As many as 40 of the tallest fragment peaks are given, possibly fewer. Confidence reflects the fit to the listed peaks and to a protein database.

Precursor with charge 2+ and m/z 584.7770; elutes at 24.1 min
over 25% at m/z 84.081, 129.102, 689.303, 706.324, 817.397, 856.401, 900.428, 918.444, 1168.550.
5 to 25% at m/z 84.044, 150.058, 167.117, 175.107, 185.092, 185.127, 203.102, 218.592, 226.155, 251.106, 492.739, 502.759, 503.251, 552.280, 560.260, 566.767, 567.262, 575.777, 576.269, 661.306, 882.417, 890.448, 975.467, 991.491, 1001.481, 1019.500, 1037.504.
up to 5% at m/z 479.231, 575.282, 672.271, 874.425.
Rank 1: RMNTGEKTTM [0.99]
Modified residues: none | Elemental formula: C45H81N15O17S2 | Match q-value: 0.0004 | From protein: Syntaxin-binding protein 1 (STXBP1, P61764) | Residues: 315-324 | Organism: Homo sapiens
Ion assignments:
mz,ion
84.04,immonium E-H2O
84.08,immonium K-NH3
150.06,y1
251.11,y2
560.26,b5
661.31,a6
672.27,b6-NH3
689.30,b6
817.40,b7
890.45,a8
900.43,b8-H2O
918.44,b8
991.49,a9
1001.48,b9-H2O
1019.50,b9
1168.55,prec

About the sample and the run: Species: Homo sapiens. Experimental condition: extract: MHC class I immunoprecipitated peptides. The peptides were not produced by a protease digestion step. Spectra from orbitrap.